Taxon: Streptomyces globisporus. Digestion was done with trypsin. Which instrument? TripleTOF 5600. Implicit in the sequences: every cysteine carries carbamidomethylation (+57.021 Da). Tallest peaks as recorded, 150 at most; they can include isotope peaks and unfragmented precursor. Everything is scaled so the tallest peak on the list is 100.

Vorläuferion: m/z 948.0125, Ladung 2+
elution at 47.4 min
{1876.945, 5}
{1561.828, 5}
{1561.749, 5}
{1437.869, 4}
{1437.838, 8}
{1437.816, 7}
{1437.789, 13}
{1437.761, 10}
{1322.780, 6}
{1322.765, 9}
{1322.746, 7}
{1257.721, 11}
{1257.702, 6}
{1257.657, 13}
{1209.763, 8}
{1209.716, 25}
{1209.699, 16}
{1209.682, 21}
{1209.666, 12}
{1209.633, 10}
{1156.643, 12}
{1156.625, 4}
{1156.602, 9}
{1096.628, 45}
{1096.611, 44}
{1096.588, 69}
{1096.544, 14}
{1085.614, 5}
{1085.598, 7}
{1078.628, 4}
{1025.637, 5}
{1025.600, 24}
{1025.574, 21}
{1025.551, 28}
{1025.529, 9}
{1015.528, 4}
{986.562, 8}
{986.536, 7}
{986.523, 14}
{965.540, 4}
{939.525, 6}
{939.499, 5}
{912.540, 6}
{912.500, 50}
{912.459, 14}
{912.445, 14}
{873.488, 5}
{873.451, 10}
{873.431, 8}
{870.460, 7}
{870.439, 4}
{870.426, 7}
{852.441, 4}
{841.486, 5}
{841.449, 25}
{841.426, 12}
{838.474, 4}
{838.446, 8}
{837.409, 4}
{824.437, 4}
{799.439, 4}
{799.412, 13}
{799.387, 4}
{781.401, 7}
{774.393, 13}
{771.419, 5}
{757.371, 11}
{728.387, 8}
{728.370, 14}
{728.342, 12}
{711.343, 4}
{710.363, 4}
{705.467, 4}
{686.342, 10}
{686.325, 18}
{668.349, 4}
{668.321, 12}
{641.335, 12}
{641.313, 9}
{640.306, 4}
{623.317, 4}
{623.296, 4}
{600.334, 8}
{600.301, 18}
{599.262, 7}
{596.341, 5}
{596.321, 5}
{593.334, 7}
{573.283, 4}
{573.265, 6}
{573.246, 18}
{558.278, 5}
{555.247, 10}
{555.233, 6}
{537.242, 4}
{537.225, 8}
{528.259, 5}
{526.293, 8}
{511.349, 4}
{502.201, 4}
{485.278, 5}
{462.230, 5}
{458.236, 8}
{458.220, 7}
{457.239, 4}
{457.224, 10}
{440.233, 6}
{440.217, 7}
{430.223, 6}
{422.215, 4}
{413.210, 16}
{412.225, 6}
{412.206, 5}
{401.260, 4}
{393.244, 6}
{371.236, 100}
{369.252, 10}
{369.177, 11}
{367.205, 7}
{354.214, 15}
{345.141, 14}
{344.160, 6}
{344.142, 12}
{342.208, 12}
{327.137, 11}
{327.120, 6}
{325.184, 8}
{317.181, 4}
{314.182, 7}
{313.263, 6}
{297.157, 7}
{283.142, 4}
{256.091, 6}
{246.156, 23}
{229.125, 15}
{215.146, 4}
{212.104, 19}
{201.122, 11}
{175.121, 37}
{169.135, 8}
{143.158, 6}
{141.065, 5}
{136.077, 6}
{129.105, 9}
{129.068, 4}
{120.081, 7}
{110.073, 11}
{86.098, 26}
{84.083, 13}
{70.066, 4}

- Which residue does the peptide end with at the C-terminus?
  Arginine (R)

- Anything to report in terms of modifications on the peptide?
  No.

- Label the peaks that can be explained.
  y1 175.121
y3 371.236
y6 600.301
y7 728.370
y8 841.449
y9 912.500
y10 1025.574
y11 1096.611
y12 1209.699
y13 1322.780
y14 1437.816
b2 129.068
b4 345.141
b5 458.220
b6 573.246
b7 686.342
b8 799.412
b9 870.460
y3-NH3 354.214
y7-H2O 710.363
y7-NH3 711.343
y8-NH3 824.437
y12-H2O^2 596.341
b3-H2O 212.104
b5-H2O 440.217
b6-H2O 555.247
b7-H2O 668.321
b8-H2O 781.401
b9-H2O 852.441
b10-H2O 965.540
precursor-NH3^2 939.499
int. GDPV 369.177
int. IAIA 369.252
immonium P 70.066
immonium L/I 86.098

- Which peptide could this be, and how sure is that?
  #1 AGTDLDLIAIALQGGDPVR (99%)

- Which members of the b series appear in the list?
  b2, b4, b5, b6, b7, b8 and b9.

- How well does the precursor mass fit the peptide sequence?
  From the calculated m/z, 948.0153, an error of -2.9 ppm follows.

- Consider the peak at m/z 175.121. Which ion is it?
  For m/z 175.121, the assignment is y1: the last residue (R), charge 1+.